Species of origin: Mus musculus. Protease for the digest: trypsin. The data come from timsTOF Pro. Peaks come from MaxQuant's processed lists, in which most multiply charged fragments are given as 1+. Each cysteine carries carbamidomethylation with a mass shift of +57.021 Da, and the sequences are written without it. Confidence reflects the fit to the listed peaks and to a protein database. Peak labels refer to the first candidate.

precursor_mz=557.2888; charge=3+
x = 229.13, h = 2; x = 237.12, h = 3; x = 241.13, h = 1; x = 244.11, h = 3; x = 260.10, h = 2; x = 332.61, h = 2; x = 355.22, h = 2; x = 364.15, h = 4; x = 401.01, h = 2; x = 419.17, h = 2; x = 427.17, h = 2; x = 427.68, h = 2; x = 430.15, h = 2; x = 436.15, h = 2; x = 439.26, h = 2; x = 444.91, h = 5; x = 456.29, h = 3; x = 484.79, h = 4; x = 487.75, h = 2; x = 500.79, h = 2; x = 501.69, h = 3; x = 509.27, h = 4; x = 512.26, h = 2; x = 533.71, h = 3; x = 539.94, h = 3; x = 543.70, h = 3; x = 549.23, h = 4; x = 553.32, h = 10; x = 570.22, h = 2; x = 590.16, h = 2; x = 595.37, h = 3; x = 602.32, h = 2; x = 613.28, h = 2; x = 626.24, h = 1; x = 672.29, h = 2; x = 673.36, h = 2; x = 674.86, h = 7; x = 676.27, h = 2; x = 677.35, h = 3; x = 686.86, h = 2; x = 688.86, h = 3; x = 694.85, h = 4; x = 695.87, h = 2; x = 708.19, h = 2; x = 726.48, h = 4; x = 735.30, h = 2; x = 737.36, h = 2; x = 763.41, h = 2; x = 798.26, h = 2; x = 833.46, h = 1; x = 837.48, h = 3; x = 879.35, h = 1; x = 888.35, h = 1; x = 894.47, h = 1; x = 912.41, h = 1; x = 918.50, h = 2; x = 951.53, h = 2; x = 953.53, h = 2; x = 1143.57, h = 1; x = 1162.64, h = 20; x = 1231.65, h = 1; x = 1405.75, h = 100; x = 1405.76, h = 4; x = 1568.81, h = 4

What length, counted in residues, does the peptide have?
Residues: 14.

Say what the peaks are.
y4 (456.29) | y8++ (484.79) | y9++ +H (553.32) | y10 +G (1162.64) | y11++ +W (674.86) | y12 +G (1405.75) | y13 +Y (1568.81) | y2-NH3 (229.13) | y4-NH3 (439.26) | y5-NH3 (595.37) | y8-NH3 (951.53) | y12-NH3++ (694.85) | a2 (237.12) | internal GW (244.11)

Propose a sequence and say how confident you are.
TYGWGHNELRPIAR, 99%

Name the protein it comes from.
Mannosyl-oligosaccharide 1,2-alpha-mannosidase IB (Man1a2, P39098), residues 197 to 210.